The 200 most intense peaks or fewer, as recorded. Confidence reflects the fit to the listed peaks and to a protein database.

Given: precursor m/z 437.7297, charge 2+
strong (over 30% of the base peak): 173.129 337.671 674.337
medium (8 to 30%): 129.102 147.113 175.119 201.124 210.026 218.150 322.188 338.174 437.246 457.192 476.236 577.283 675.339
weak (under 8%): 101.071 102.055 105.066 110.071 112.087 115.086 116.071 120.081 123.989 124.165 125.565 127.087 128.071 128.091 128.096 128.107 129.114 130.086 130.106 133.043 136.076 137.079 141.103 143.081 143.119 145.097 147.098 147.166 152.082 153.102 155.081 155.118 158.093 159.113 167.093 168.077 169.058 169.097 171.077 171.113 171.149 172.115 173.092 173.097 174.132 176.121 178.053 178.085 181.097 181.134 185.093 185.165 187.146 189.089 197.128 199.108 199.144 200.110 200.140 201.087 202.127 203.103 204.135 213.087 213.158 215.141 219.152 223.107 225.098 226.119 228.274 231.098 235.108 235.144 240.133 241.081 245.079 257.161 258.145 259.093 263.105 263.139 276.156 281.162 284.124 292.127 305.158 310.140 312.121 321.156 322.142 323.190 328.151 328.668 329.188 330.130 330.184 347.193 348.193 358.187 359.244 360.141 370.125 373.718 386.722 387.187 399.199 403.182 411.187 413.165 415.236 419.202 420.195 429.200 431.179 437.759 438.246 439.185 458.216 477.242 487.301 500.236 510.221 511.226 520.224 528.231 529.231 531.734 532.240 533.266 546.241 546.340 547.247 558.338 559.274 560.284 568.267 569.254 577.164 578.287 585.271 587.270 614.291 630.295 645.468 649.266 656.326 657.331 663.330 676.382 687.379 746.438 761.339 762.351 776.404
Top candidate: SIPTEEAK, 0.99
Modified residues: none; Elemental formula: C37H63N9O15; Calculated monoisotopic mass: 873.4444 Da; Mass error: +0.6 ppm; Intensity explained: 66%; Bonds covered: 6 of 7; Protein match: Ras-related GTP-binding protein Rab11 (Q19KB8); Position in protein: 133-140; Order taken from the database: S1-I2
Marked peaks:
- a2+, 173.129
- y6+, 674.337
- y6++, 337.671
- y5+, 577.283
- y1-H2O+, 129.102
- y6+ 13C, 675.339
- y1+, 147.113
- int. PTEE, 457.192
- y6++ 13C, 338.174
- y2+, 218.150
- b2+, 201.124
- y4+, 476.236
- int. PT-CO, 171.113
- y1-NH3+, 130.086
- int. PT, 199.108
- a2+ 13C, 174.132
- int. PTEEA, 528.231
- y5+ 13C, 578.287
- int. PTE, 328.151
- y3+, 347.193
- int. PTE-H2O, 310.140
- y6-H2O+, 656.326
- int. TE, 231.098
- imm. E, 102.055
- int. TEE, 360.141
- int. EE, 259.093
- int. PT-H2O, 181.097
- int. EEA, 330.130
- y5-H2O+, 559.274
- int. PTEEA 13C, 529.231
- y4+ 13C, 477.242
- y2-H2O+, 200.140
- int. TEEA, 431.179
- y6-H2O+ 13C, 657.331
- int. EE-H2O, 241.081
- b2+ 13C, 202.127
- int. TE-CO, 203.103
- int. EA, 201.087
- int. TE-H2O, 213.087
- int. EEA-H2O, 312.121
- y2+ 13C, 219.152
- y1-H2O+ 13C, 130.106
- y6-H2O++, 328.668
- int. PT 13C, 200.110
- int. PT-CO 13C, 172.115
- int. EA-CO, 173.092

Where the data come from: The biological source of the sample is Bombyx mori. Proteolytic enzyme: trypsin. Acquisition: HCD on Orbitrap Exploris 480.